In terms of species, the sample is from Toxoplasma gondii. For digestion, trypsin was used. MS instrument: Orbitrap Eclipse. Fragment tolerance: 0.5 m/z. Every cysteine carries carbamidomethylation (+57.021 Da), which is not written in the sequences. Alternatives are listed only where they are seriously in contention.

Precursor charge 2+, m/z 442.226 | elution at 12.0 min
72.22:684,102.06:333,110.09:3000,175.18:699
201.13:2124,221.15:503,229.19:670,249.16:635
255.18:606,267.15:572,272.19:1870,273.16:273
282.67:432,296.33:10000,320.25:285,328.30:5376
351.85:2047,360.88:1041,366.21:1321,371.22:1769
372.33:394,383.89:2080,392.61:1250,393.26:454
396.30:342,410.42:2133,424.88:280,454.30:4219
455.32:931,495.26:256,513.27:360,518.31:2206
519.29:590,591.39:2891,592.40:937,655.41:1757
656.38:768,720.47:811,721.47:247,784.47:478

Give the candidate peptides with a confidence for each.
VEHM[Oxidation]VPR 99%

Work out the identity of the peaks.
110.09 imm H
175.18 y1
201.13 a2
229.19 b2
255.18 y2-NH3
272.19 y2
328.30 y5²⁺
366.21 b3
371.22 y3
372.33 y3 M+1
383.89 y6-H2O²⁺
392.61 y6²⁺
495.26 b4-H2O
513.27 b4
518.31 y4
519.29 y4 M+1
655.41 y5
656.38 y5 M+1
784.47 y6

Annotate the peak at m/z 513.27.
m/z 513.27 is b4: the first 4 residues (VEHM), charge 1+.